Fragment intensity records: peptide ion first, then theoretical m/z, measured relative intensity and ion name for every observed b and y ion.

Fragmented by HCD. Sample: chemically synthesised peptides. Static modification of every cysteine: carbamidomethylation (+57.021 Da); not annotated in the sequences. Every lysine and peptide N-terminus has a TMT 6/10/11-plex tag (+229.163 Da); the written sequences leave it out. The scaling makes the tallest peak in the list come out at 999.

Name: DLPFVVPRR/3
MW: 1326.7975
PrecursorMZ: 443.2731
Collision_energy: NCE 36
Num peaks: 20
175.119 460 y1
214.640 150 y3++
264.174 90 y4++
313.708 40 y5++
331.220 10 y2
345.197 270 b1
387.243 20 y6++
428.273 480 y3
435.769 260 y7++
458.281 999 b2
492.311 210 y8++
527.341 130 y4
555.334 60 b3
577.350 20 b8++
626.410 60 y5
702.402 410 b4
773.478 60 y6
801.471 110 b5
870.531 20 y7
900.539 20 b6

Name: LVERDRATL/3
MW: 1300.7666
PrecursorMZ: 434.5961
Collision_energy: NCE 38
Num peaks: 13
132.102 400 y1
233.150 140 y2
343.254 999 b1
364.237 170 b4++
366.212 240 y6++
421.750 410 b5++
442.323 599 b2
460.288 250 y4
480.267 260 y8++
499.801 50 b6++
571.365 310 b3
575.315 230 y5
842.493 30 b5

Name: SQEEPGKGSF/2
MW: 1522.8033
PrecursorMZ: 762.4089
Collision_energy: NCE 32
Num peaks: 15
317.202 150 b1
445.261 120 b2
574.303 300 b3
607.843 230 b7++
636.353 130 b8++
667.398 30 y4
679.869 180 b9++
703.346 689 b4
724.419 60 y5
800.399 50 b5
821.472 999 y6
857.420 50 b6
950.514 230 y7
1079.557 120 y8
1207.616 90 y9

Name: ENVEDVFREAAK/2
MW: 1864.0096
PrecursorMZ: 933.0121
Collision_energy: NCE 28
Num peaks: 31
359.213 360 b1
376.276 430 y1
447.313 140 y2
473.256 310 b2
475.785 50 y6++
518.350 240 y3
525.319 759 y7++
572.324 230 b3
582.832 330 y8++
609.819 50 b8++
647.393 200 y4
674.341 60 b9++
696.888 60 y10++
701.367 310 b4
709.859 90 b10++
745.378 200 b11++
753.909 370 y11++
803.494 70 y5
816.394 999 b5
915.462 230 b6
950.562 130 y6
1049.630 959 y7
1062.531 90 b7
1164.657 270 y8
1218.632 90 b8
1293.700 180 y9
1347.674 50 b9
1392.768 100 y10
1418.711 60 b10
1489.748 180 b11
1506.811 210 y11